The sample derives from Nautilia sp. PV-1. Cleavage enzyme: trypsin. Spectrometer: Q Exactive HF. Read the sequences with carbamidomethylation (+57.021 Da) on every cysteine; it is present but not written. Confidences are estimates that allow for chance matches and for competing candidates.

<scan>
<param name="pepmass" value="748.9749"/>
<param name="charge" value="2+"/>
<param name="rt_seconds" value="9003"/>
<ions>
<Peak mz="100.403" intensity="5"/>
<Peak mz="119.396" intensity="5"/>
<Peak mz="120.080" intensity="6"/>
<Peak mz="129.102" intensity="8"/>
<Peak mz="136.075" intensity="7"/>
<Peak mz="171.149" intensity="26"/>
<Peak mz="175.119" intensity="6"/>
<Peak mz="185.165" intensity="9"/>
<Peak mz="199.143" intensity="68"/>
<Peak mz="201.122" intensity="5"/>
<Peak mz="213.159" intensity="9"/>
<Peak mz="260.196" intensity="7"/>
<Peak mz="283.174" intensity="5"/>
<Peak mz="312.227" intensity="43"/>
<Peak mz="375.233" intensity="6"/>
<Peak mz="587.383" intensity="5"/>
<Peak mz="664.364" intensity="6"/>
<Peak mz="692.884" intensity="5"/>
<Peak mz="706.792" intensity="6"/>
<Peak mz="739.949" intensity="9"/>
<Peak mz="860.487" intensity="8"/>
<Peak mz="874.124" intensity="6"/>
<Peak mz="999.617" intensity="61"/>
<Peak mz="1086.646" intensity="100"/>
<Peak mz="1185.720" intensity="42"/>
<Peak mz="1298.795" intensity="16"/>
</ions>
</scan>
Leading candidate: VVLVSPTTLLVSLR (prob. 99%)
Chemical formula: C69H125N17O19
Precursor error: +1.0 ppm
Share of listed intensity explained: 83%
Backbone bonds with an ion: 7 of 13
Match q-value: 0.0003
From protein: DNA recombination protein RmuC family protein (NAMH_0370, B9L835)
Protein positions: 425-438
Fragment ions: 171.149 [a_2], 175.119 [y_1], 185.165 [internal VL-CO], 199.143 [b_2], 201.122 [internal SL], 213.159 [internal VL], 312.227 [b_3], 375.233 [y_3], 587.383 [y_5], 999.617 [y_9], 1086.646 [y_10], 1185.720 [y_11], 1298.795 [y_12]